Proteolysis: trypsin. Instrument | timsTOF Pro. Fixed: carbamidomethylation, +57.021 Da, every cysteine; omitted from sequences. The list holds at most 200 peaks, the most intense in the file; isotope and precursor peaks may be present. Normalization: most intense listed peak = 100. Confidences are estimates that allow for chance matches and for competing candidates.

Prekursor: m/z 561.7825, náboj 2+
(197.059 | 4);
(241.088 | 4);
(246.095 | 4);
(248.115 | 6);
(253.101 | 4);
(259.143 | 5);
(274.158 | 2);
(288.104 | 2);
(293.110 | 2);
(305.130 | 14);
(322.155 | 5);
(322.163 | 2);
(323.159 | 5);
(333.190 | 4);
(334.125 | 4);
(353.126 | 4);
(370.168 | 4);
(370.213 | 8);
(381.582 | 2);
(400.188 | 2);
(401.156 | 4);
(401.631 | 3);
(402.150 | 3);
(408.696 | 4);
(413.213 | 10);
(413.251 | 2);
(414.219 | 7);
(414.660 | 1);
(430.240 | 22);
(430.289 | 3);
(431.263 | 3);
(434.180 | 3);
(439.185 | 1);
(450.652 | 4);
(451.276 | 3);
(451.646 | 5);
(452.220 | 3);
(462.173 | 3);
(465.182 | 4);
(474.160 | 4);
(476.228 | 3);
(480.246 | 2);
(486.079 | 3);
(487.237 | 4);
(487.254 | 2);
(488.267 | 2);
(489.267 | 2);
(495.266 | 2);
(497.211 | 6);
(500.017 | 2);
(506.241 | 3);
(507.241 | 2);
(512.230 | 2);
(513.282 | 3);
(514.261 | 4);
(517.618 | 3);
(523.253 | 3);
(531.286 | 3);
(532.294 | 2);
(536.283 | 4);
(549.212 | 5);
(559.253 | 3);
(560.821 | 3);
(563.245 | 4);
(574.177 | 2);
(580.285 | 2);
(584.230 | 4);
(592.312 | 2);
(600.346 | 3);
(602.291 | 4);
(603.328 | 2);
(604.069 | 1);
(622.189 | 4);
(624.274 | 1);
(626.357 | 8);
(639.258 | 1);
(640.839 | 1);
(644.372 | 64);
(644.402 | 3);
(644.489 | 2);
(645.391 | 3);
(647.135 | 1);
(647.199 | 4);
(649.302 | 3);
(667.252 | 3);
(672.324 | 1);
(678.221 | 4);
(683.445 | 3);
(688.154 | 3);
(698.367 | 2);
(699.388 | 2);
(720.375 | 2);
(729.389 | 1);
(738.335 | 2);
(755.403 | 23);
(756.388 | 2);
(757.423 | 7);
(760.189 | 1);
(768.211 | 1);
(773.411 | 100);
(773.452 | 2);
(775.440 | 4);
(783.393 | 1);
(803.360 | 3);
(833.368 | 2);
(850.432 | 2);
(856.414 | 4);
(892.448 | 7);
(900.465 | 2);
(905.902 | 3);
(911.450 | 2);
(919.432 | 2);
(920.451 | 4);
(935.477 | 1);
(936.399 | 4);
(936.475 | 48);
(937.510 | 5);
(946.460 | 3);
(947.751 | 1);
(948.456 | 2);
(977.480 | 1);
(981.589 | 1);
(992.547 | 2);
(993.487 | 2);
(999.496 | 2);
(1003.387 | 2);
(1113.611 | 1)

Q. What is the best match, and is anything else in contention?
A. {"WYELTPGTR": "99%"}

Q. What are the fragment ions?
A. 259.143 [y2-NH3] | 293.110 [YE internal] | 322.155 [a2] | 333.190 [y3] | 413.213 [y4-NH3] | 430.240 [y4] | 507.241 [YELT internal] | 513.282 [y5-H2O] | 514.261 [y5-NH3] | 531.286 [y5] | 626.357 [y6-H2O] | 644.372 [y6] | 755.403 [y7-H2O] | 756.388 [y7-NH3] | 773.411 [y7] | 920.451 [a8] | 936.475 [y8] | 948.456 [b8]

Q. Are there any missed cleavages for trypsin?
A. No site was missed.

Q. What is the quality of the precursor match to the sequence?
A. The error is -0.1 ppm relative to the theoretical m/z of 561.7826.

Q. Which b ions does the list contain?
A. b8.

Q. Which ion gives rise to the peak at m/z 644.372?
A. Ion y6 is the peak at m/z 644.372: the last 6 residues (LTPGTR), charge 1+.